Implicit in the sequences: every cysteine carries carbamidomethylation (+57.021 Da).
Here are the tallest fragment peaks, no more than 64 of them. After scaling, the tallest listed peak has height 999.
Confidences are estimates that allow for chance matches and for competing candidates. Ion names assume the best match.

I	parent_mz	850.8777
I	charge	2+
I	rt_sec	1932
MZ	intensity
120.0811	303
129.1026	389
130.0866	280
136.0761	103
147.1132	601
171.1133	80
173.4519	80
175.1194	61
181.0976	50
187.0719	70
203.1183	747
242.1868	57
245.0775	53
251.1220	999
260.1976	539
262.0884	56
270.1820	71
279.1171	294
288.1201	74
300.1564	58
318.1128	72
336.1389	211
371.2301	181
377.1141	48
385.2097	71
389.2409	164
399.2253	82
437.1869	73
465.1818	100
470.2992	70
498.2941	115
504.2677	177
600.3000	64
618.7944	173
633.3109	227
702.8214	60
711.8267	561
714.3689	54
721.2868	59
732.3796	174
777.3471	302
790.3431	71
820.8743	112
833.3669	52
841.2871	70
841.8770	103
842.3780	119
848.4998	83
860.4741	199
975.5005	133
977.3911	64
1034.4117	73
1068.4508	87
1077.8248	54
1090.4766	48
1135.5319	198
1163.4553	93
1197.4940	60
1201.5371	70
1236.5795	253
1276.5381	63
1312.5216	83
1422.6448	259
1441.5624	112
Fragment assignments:
* 147.11 = y1+ +K
* 260.20 = y2+ +I
* 389.24 = y3+ +E
* 504.27 = y4+ +D
* 633.31 = y5+ +E
* 732.38 = y6+ +V
* 860.47 = y7+ +K
* 975.50 = y8+ +D
* 1135.53 = y9+ +C
* 1236.58 = y10+ +T
* 618.79 = y10++
* 1422.64 = y12+ +GE
* 711.83 = y12++
* 777.35 = y13++ +M
* 279.12 = b2+ +FM
* 336.14 = b3+ +G
* 465.18 = b4+ +E
* 841.29 = b7+ +TCD
* 1068.45 = b9+ +KV
* 1197.49 = b10+ +E
* 1312.52 = b11+ +D
* 1441.56 = b12+ +E
* 721.29 = b12++
* 129.10 = y1-H2O+
* 130.09 = y1-NH3+
* 242.19 = y2-H2O+
* 371.23 = y3-H2O+
* 714.37 = y6-H2O+
* 702.82 = y12-H2O++
* 251.12 = a2+
* 437.19 = a4+
* 841.88 = precursor-H2O++
* 187.07 = int(GE)
* 245.08 = int(ED)
* 262.09 = int(TC)
* 288.12 = int(GET)
* 318.11 = int(MGE)
* 377.11 = int(TCD)
* 120.08 = immonium F
* 842.38 = precursor-H2O++ M+1
Proposed peptide: FMGETCDKVEDEIK, 99%
Molecular formula: C71H113N17O27S2; Theoretical neutral mass: 1699.7433 Da; Precursor error: -1.5 ppm; Matched intensity: 77%; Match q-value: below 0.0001; Observed mass: 1699.741 Da; Residues whose order the peaks leave open: none

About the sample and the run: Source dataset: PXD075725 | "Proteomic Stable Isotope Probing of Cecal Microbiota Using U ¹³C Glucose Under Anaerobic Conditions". Sample details: organism: mouse cecal microbiota; treatment: 100% U-13C glucose labelling; medium: deoxygenated M9 medium with 0.3 g/L sodium thioglycolate; setting: anaerobic incubation. Digestion: trypsin. The instrument was Orbitrap Fusion Lumos, and the fragmentation method was HCD.